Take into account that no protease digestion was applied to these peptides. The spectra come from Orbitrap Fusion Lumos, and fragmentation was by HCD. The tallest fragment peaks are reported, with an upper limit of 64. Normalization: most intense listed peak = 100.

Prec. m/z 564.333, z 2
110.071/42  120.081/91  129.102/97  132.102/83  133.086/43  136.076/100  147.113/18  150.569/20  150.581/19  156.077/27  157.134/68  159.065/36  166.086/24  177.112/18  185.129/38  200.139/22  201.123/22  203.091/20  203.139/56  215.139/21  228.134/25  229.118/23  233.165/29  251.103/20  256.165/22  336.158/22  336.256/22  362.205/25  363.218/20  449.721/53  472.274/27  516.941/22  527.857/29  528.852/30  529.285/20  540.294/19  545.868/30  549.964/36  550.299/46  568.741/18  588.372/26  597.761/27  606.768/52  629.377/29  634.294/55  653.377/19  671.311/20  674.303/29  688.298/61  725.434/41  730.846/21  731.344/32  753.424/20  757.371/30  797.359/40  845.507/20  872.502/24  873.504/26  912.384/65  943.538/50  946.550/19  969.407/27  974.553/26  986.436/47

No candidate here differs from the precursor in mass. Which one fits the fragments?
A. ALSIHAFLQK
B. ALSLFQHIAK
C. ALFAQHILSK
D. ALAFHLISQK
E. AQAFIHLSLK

Option: D; peptide: ALAFHLISQK. Counting the matched b and y ions gives 4 for A, 4 for B, 6 for C, 12 for D and 1 for E.

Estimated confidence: 99%
Explained peaks: 147.113 (y1); 362.205 (y3); 588.372 (y5); 725.434 (y6); 363.218 (y6++); 872.502 (y7); 943.538 (y8); 472.274 (y8++); 185.129 (b2); 256.165 (b3); 540.294 (b5); 653.377 (b6); 129.102 (y1-H2O); 157.134 (a2); 110.071 (Imm-H); 120.081 (Imm-F); 873.504 (y7 isotope)